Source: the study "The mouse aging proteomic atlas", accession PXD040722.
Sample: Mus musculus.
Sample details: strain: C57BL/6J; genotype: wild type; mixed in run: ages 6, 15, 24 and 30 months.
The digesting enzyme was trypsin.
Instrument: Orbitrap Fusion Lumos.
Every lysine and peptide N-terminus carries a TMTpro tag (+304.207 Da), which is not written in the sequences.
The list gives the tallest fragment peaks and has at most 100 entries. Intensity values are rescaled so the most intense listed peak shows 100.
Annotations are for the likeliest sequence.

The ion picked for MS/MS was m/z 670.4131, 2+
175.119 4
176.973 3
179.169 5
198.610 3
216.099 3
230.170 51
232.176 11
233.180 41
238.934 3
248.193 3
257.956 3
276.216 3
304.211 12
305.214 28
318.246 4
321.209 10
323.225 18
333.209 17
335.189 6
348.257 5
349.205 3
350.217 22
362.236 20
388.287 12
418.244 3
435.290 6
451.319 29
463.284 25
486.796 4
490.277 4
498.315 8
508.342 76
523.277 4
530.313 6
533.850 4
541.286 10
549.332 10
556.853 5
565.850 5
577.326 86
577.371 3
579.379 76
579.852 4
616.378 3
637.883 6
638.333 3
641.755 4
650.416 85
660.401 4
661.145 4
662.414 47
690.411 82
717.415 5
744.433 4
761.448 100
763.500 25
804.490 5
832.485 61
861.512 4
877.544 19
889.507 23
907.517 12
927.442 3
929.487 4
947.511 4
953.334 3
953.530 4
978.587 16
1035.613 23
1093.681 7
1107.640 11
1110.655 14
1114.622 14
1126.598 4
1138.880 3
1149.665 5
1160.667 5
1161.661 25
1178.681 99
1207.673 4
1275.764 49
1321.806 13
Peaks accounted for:
451.32,y1 +K
508.34,y2 +G
579.38,y3 +A
650.42,y4 +A
763.50,y5 +I
877.54,y6 +N
978.59,y7 +T
362.24,b1 +G
463.28,b2 +T
577.33,b3 +N
690.41,b4 +I
761.45,b5 +A
832.49,b6 +A
889.51,b7 +G
435.29,a2
549.33,a3
662.41,a4
804.49,a6
861.51,a7
216.10,int(TN)
305.21,intact tag
Assignment: GTNIAAGK
Confidence: 0.99
Modified residues: only the fixed ones; Chemical formula: C46[13C]14H104N12[15N]4O17; Mass error: +0.0 ppm; Bond coverage: 7 of 7; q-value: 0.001; Measured neutral mass: 1338.812 Da; Cleavage: one end was not made by the enzyme